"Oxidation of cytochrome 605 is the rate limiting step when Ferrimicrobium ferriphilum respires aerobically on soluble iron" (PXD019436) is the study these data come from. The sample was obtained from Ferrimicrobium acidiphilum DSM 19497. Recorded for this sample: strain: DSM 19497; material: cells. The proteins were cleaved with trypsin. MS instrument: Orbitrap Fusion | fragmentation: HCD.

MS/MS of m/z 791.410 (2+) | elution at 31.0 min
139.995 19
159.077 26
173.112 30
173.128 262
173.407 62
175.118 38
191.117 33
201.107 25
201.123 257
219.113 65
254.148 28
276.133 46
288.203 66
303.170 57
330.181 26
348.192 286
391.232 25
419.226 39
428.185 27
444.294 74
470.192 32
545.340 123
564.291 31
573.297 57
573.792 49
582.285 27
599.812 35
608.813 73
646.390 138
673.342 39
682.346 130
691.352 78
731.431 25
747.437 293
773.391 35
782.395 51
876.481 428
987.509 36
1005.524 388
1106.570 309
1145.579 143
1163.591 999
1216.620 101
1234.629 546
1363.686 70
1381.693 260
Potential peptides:
1. SIFAGTEETTTGVIR	99%
Modified residues: none; Theoretical neutral mass: 1580.8046 Da; Share of listed intensity explained: 91%; Bonds covered: 12 of 14; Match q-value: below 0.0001; Source protein: Adenosylhomocysteinase (ahcY, A0A0D8FXT6); Position in protein: 143-157; Taxon: Ferrimicrobium acidiphilum; Measured neutral mass: 1580.805 Da; Specificity: one end was not made by the enzyme; Residues whose order the peaks leave open: S1-I2, G12-V13
Ions assigned: y11 = 1163.59; y12 = 1234.63; y8 = 876.48; y9 = 1005.52; y10 = 1106.57; y7 = 747.44; b3 = 348.19; a2 = 173.13; y13 = 1381.69; b2 = 201.12; y11-H2O = 1145.58; y6 = 646.39; y13-H2O²⁺ = 682.35; y5 = 545.34; y12-H2O = 1216.62; y13²⁺ = 691.35; y4 = 444.29; y12-H2O²⁺ = 608.81; y13-H2O = 1363.69; y2 = 288.20; internal-FA = 219.11; y11-H2O²⁺ = 573.30; y11-NH3²⁺ = 573.79; internal-FAG = 276.13; b4 = 419.23; y1 = 175.12; y9-H2O = 987.51; internal-FA-CO = 191.12; b3-H2O = 330.18; internal-GT = 159.08; a4 = 391.23